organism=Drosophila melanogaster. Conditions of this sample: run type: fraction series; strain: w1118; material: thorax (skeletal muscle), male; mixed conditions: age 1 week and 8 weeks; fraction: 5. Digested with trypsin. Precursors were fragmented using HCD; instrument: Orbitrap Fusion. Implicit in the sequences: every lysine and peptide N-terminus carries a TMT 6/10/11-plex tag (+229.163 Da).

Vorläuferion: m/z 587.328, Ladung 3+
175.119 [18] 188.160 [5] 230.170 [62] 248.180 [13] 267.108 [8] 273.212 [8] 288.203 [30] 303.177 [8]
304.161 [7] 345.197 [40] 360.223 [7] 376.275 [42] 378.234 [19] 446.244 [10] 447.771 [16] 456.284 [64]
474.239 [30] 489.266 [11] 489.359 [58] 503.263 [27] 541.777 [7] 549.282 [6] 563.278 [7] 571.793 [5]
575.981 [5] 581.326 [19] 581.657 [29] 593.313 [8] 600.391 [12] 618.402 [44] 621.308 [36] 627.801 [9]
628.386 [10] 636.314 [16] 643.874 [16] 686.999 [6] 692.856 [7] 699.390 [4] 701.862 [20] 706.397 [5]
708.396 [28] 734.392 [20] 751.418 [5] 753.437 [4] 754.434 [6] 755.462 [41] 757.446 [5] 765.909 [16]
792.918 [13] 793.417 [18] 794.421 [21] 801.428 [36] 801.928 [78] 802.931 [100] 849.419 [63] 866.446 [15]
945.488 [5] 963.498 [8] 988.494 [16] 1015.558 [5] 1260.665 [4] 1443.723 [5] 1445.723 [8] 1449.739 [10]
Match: DEFIDRHELK
ID confidence: very high
Calculated mass: 1758.9670 Da | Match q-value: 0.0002 | Measured neutral mass: 1758.962 Da | Order taken from the database: none
Fragment ions: 456.284 -> y5++ | 849.419 -> b5 | 230.170 -> tag ion | 489.359 -> y2 | 618.402 -> y3 | 376.275 -> y1 | 755.462 -> y4 | 345.197 -> b1 | 621.308 -> b3 | 474.239 -> b2 | 581.657 -> precursor-NH3+++ | 708.396 -> y9++ | 503.263 -> b6++ | 734.392 -> b4 | 581.326 -> precursor-H2O+++ | 378.234 -> y4++ | 447.771 -> y5-NH3++ | 988.494 -> b6-NH3 | 643.874 -> y8++ | 636.314 -> b8++ | 600.391 -> y3-H2O | 446.244 -> a2 | 627.801 -> b8-NH3++ | 267.108 -> int(HE) | 593.313 -> a3 | 563.278 -> b7-NH3++ | 692.856 -> b9++ | 571.793 -> b7++ | 706.397 -> a4 | 699.390 -> y9-H2O++